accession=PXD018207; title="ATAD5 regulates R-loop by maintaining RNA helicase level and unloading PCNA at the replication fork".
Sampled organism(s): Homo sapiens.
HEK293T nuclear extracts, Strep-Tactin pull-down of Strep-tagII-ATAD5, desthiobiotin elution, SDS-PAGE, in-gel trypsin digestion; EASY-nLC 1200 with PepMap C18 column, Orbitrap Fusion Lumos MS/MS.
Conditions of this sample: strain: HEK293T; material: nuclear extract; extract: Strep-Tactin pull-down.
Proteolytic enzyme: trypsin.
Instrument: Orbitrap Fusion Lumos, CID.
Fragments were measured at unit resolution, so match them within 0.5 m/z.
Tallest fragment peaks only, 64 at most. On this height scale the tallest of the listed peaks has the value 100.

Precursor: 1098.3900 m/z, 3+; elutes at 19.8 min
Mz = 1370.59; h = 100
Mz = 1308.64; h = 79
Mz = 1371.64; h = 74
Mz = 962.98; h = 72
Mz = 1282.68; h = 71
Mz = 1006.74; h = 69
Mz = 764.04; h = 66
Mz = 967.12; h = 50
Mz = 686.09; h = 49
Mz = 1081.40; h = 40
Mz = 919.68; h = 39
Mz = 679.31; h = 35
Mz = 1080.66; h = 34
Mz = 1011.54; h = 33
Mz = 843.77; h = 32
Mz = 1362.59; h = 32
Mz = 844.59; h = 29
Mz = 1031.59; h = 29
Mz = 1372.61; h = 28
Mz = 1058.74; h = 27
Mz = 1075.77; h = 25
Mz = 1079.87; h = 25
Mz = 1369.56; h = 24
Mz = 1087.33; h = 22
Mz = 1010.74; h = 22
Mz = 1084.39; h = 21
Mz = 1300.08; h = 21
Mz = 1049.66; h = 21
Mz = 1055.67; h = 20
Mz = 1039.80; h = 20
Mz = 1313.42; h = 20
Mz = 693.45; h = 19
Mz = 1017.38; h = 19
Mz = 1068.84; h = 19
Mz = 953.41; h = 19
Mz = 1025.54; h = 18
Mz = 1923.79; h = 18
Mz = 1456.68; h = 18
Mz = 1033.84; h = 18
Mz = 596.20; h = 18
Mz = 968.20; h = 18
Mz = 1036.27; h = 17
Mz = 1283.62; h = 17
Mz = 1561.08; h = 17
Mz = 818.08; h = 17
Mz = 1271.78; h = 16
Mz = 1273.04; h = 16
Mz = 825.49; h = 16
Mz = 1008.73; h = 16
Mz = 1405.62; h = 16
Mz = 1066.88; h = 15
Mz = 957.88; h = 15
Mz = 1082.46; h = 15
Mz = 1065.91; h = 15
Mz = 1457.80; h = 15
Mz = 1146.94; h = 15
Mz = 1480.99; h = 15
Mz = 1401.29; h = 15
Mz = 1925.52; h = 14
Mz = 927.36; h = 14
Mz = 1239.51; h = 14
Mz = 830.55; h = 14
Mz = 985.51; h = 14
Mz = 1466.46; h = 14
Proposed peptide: TTC(cam)C(cam)RPSC(cam)C(cam)VSSC(triox)C(cam)RPQC(cam)C(cam)QTTC(cam)C(cam)R - 0.90
Chemical formula: C116H197N45O47S10; Calculated monoisotopic mass: 3292.1616 Da; Share of listed intensity explained: 39%; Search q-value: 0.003; Protein's organism: Homo sapiens
Fragment annotation:
- 596.20: y_4
- 679.31: b_5
- 764.04: y_11(2+)
- 825.49: y_6
- 843.77: y_12(2+)
- 919.68: y_13(2+)
- 953.41: b_15-H2O(2+)
- 985.51: y_7
- 1006.74: y_15(2+)
- 1010.74: b_16(2+)
- 1065.91: b_17-H2O(2+)
- 1282.68: b_10
- 1283.62: b_10 13C
- 1369.56: b_11
- 1370.59: y_10
- 1371.64: y_10 13C
- 1456.68: b_12
- 1457.80: b_12 13C
- 1466.46: y_22(2+)
- 1923.79: b_15